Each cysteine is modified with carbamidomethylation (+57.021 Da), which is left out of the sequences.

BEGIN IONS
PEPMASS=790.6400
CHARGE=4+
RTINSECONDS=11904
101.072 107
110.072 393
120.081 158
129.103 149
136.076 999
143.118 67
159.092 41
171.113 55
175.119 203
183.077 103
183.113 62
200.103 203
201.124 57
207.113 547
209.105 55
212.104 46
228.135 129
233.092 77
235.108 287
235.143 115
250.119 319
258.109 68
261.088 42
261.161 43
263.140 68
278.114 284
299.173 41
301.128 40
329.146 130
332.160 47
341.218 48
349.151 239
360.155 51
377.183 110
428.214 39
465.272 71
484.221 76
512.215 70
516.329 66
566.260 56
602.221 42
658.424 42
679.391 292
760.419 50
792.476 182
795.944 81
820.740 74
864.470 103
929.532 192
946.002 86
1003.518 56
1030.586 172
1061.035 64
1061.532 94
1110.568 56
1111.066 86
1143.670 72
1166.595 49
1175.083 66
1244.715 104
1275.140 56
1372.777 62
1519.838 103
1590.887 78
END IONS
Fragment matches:
y1 +R: 175.119
y4 +NKV: 516.329
y5 +Y: 679.391
y6 +I: 792.476
y7 +H: 929.532
y7²⁺: 465.272
y8 +T: 1030.586
y9 +L: 1143.670
y10 +T: 1244.715
y11 +Q: 1372.777
y12 +F: 1519.838
y12²⁺: 760.419
y13 +A: 1590.887
y13²⁺: 795.944
y14²⁺ +H: 864.470
y15²⁺ +Y: 946.002
y16²⁺ +D: 1003.518
y17²⁺ +D: 1061.035
y18²⁺ +V: 1110.568
y19²⁺ +E: 1175.083
b2 +AY: 235.108
b3 +N: 349.151
b4 +Y: 512.215
a2: 207.113
a4: 484.221
int. VA-CO: 143.118
int. VA: 171.113
int. AQ: 200.103
int. HA: 209.105
int. YV-CO: 235.143
int. YN-CO: 250.119
int. QE: 258.109
int. YV: 263.140
int. YN: 278.114
int. VAQ: 299.173
int. AQE: 329.146
int. NYV: 377.183
int. VAQE: 428.214
imm. Q: 101.072
imm. H: 110.072
imm. F: 120.081
imm. Y: 136.076
y17²⁺+i: 1061.532
y18²⁺+i: 1111.066
Candidate: AYNYVAQEVDDYHAFQTLTHIYNKVR isolated at M+1 (probable, 90%)
Elemental formula: C144H208N38O43
Theoretical neutral mass: 3157.5257 Da
Share of listed intensity explained: 84%
Backbone bonds with an ion: 20 of 25
From protein: UDP-glucose:glycoprotein glucosyltransferase 1 (UGGT1, Q9NYU2)
Species: Homo sapiens
Precursor neutral mass: 3158.531 Da (M+1 peak)

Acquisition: The sample was obtained from Homo sapiens. Sample conditions: material: peripheral blood mononuclear cells; treatment: untreated control; extract: cytoplasmic proteins; method: LC-MS/MS, Q Exactive. Digestion protease: trypsin. Fragment ions were generated by HCD.